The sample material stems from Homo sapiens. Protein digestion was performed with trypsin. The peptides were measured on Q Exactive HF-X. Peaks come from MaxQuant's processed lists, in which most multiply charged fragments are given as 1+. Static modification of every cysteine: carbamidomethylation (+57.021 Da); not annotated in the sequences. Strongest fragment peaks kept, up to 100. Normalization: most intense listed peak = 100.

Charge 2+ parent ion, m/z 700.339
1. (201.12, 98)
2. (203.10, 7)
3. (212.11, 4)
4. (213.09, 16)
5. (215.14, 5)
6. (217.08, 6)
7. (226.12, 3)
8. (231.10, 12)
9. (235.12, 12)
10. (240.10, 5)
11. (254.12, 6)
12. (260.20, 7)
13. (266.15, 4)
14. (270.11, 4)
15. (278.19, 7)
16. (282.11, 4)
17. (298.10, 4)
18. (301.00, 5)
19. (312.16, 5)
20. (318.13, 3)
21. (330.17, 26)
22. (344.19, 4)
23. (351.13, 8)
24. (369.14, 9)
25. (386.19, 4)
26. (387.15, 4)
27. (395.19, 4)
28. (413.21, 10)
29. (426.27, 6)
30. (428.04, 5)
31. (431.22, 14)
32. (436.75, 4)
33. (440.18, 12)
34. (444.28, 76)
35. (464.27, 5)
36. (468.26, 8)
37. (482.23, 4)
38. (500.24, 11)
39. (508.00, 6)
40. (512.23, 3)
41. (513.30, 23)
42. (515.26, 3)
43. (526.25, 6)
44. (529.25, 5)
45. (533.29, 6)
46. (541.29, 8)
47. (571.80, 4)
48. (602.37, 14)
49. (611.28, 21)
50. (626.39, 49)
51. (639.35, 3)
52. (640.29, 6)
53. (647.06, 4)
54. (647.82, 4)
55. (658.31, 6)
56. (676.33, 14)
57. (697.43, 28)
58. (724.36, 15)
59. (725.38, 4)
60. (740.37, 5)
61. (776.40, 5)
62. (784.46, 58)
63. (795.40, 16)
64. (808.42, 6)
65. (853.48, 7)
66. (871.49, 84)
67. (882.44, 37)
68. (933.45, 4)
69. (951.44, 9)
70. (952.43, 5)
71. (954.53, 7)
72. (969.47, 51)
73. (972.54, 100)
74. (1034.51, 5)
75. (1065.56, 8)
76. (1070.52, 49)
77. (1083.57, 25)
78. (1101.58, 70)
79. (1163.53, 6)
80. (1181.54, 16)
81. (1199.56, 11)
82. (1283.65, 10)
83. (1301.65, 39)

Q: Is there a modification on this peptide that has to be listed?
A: Yes, phosphorylation on S9.

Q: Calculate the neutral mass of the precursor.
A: With 1.00728 as the proton mass, (m/z − 1.00728) × 2 = 1398.663 Da.

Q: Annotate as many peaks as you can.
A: 260.20 y2 +LK, 444.28 y4 +PS, 611.28 y5 +S(ph), 724.36 y6 +L, 795.40 y7 +A, 882.44 y8 +S, 969.47 y9 +S, 1070.52 y10 +T, 1199.56 y11 +E, 201.12 b2 +SL, 330.17 b3 +E, 431.22 b4 +T, 676.33 b7 +SSA, 426.27 y4-18, 513.30 y5-98, 626.39 y6-98, 697.43 y7-98, 784.46 y8-98, 871.49 y9-98, 952.43 y9-17, 972.54 y10-98, 1101.58 y11-98, 1181.54 y11-18, 647.82 y12-18^2, 312.16 b3-18, 413.21 b4-18, 500.24 b5-18, 658.31 b7-18, 203.10 internal ET-28, 213.09 internal ET-18, 231.10 internal ET

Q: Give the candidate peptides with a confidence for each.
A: SLETSSALS(ph)PSLK [confident, 99%]

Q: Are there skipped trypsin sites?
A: Count: 0.

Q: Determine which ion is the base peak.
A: At m/z 972.54 the ion is y10-98, which denotes the last 10 residues (TSSALSPSLK), charge 1+ after loss of phosphoric acid.

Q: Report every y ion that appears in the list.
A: y2, y4, y5, y6, y7, y8, y9, y10 and y11.